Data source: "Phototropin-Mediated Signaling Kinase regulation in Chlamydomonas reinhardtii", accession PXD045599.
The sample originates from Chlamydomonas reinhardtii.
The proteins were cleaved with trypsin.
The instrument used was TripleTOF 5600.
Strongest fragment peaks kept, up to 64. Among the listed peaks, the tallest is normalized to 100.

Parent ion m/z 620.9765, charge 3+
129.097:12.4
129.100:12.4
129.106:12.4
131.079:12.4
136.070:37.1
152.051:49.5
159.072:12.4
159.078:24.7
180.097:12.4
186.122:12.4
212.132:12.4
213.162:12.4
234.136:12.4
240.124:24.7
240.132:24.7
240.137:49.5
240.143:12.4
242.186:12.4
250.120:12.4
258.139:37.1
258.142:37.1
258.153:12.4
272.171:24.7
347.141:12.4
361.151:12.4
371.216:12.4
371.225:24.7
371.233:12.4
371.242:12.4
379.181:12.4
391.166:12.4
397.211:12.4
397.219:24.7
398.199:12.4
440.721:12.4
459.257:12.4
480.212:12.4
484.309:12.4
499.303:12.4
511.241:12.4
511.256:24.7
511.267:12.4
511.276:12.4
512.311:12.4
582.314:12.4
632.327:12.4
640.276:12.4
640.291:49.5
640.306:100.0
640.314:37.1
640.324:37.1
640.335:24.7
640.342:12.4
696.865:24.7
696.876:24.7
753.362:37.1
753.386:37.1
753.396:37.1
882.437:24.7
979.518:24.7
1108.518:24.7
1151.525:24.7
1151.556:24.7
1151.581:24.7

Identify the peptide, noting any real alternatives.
{"GTVLIKS(+79.97)AEELENYSK": "99%"}

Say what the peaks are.
- 131.079: a2
- 159.078: b2
- 240.132: b3-H2O
- 258.142: b3
- 371.225: b4
- 397.211: y3
- 484.309: b5
- 511.256: y4
- 640.291: y5
- 640.314: y11-H3PO4++
- 696.865: y12-H3PO4++
- 753.386: y6
- 753.396: y13-H3PO4++
- 882.437: y7
- 1108.518: b10
- 1151.525: y10-H3PO4